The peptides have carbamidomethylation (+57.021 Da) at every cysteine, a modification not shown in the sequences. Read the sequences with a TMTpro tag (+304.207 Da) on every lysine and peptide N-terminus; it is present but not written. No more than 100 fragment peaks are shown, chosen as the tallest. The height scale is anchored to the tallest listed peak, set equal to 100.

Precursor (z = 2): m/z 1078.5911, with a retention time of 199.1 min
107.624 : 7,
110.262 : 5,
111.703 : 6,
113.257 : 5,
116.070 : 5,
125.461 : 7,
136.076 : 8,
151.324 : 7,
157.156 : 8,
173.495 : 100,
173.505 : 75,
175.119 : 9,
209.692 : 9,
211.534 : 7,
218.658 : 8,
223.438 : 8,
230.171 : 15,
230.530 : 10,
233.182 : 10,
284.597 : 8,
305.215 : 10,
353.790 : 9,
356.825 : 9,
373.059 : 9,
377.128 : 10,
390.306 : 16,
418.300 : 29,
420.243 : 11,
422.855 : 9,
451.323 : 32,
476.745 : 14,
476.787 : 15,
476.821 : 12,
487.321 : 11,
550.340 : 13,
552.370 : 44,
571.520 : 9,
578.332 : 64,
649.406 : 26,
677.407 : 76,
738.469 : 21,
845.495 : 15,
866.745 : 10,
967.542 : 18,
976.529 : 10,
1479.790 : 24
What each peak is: y1 at 451.323, y2 at 552.370, y4 at 738.469, y6 at 967.542, y11 at 1479.790, b1 at 418.300, b2 at 578.332, b3 at 677.407, b5 at 845.495, b6 at 976.529, a1 at 390.306, a2 at 550.340, a3 at 649.406, whole tag at 305.215
Peptide: LCVPAMNVNDSVTK
P(correct): 99%
Chemical formula: C80[13C]14H160N20[15N]4O28S2
Mass error: +2.3 ppm
Bond coverage: 9 of 13
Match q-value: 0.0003
Precursor neutral mass: 2155.168 Da
Order not shown by the fragments: P4-A5, N7-V8, N9-D10, S11-V12

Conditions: The specimen is from Mus musculus. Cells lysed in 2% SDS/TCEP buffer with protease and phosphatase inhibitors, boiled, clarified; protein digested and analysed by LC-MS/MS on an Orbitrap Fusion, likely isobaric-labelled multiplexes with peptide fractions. Peptides were generated by digestion with trypsin. The instrument was Orbitrap Fusion, and the fragmentation method was HCD.